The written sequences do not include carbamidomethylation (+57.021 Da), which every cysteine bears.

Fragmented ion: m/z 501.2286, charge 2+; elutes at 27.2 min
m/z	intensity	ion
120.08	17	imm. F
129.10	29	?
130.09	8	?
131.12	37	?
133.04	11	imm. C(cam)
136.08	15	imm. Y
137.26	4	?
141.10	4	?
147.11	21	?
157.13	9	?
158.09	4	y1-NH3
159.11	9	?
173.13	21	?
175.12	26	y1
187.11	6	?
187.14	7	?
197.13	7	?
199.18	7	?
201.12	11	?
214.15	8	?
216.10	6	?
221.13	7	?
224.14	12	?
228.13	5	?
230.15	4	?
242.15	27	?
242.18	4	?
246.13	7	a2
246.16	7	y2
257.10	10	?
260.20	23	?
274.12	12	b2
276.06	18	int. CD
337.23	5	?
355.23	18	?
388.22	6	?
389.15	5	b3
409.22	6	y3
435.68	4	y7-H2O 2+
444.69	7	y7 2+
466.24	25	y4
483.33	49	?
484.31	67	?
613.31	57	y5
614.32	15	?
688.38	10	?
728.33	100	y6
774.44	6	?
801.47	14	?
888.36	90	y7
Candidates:
1. ICDFGYAR (high)
Modifications: only the fixed ones; Formula: C44H64N12O13S; Error: -1.0 ppm; Cleavages seen: 7 of 7; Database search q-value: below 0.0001; Protein match: Serine/threonine-protein kinase dkf-1 (dkf-1, Q9XUJ7); Observed mass: 1000.443 Da

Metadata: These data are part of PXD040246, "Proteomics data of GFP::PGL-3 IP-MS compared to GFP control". Sample source (organism): Caenorhabditis elegans. Sample details: material: embryos; treatment: heat stress (26 °C); extract: GFP-Trap immunoprecipitation. Digestion enzyme: trypsin. How were the spectra acquired? On Orbitrap Exploris 480, using HCD.